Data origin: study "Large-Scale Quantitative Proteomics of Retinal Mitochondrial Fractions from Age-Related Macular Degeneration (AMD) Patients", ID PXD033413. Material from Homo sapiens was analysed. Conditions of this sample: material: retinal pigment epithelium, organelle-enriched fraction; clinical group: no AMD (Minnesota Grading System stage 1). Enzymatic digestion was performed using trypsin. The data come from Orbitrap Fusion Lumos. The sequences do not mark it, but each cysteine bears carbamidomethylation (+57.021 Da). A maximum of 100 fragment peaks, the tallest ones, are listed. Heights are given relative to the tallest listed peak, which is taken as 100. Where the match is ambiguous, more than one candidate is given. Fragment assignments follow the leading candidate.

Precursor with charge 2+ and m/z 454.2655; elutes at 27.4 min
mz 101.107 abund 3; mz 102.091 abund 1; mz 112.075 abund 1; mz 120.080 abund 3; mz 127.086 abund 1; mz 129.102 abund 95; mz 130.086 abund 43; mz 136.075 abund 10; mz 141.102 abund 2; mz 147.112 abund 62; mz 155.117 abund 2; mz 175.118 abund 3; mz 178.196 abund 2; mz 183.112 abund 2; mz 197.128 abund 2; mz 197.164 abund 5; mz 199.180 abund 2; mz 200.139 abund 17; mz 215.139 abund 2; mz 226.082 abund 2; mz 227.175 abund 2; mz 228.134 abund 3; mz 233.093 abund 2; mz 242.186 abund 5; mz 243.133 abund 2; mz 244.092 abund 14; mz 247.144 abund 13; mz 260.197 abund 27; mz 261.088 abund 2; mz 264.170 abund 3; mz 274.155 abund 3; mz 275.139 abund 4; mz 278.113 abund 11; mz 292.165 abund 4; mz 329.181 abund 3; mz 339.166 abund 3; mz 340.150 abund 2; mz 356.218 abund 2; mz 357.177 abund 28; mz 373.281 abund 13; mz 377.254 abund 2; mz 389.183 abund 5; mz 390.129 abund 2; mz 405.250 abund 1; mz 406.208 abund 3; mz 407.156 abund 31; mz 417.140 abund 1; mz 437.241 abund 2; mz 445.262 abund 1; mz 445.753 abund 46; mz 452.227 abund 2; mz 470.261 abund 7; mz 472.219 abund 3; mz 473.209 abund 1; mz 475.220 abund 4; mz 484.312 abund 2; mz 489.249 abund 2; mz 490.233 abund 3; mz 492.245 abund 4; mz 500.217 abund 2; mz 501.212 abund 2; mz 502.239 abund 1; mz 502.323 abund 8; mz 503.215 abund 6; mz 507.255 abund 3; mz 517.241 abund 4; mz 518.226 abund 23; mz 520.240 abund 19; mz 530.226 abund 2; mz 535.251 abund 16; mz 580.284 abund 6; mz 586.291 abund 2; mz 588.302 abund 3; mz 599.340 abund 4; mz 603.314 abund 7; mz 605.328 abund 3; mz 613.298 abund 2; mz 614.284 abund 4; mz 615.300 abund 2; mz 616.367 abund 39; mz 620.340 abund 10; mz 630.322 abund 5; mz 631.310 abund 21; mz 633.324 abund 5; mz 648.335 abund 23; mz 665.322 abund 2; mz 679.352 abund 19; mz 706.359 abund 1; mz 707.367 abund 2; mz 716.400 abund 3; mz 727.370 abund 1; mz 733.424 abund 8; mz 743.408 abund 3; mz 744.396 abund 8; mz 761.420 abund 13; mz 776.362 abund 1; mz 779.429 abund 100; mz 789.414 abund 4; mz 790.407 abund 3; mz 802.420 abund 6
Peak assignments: 101.107 = a1, 129.102 = y1-H2O, 130.086 = y1-NH3, 136.075 = imm. Y, 147.112 = y1, 199.180 = internal LL-CO, 215.139 = internal EL-CO, 226.082 = internal NE-H2O, 227.175 = internal LL, 242.186 = y2-H2O, 243.133 = internal EL, 244.092 = internal NE, 260.197 = y2, 264.170 = a2, 274.155 = b2-H2O, 275.139 = b2-NH3, 278.113 = internal YN, 292.165 = b2, 339.166 = internal NEL-H2O, 356.218 = internal ELL, 357.177 = internal NEL, 373.281 = y3, 389.183 = b3-NH3, 406.208 = b3, 407.156 = internal YNE, 445.262 = precursor-H2O^2, 445.753 = precursor-NH3^2, 470.261 = internal NELL, 484.312 = y4-H2O, 502.323 = y4, 507.255 = a4, 517.241 = b4-H2O, 518.226 = b4-NH3, 520.240 = internal YNEL, 535.251 = b4, 599.340 = y5-NH3, 616.367 = y5, 620.340 = a5, 630.322 = b5-H2O, 631.310 = b5-NH3, 648.335 = b5, 733.424 = a6, 743.408 = b6-H2O, 744.396 = b6-NH3, 761.420 = b6, 779.429 = y6
Match: KYNELLK (0.99)
Formula: C42H70N10O12
Error: -1.1 ppm
Matched intensity: 80%
Bonds covered: 6 of 6
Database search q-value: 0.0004
Protein match: Clusterin (CLU, P10909)
Protein's organism: Homo sapiens
Measured neutral mass: 906.516 Da